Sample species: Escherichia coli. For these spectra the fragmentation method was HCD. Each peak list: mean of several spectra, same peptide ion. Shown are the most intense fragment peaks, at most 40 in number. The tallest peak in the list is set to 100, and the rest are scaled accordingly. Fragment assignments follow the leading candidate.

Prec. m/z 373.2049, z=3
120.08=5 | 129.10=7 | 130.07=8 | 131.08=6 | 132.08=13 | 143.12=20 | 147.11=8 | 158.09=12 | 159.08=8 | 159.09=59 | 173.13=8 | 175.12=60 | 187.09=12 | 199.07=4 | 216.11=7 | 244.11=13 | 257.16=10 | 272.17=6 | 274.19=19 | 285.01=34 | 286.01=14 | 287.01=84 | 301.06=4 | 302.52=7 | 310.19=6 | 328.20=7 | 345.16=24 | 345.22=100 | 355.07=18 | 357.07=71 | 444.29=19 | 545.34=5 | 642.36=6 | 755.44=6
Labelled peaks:
345.22	y3
175.12	y1
159.09	imm(W)
345.16	b3
274.19	y2
444.29	y4
244.11	internal-GW
158.09	y1-NH3
257.16	y2-NH3
159.08	b2
216.11	internal-GW-CO
328.20	y3-NH3
755.44	y7-H2O
642.36	y6-H2O
131.08	a2
545.34	y5
Hits:
- TGWLDTVAVR [confident]
Mods: none
Formula: C50H80N14O15
Calculated monoisotopic mass: 1116.5928 Da
Bond coverage: 7 of 9
Protein's organism: Escherichia coli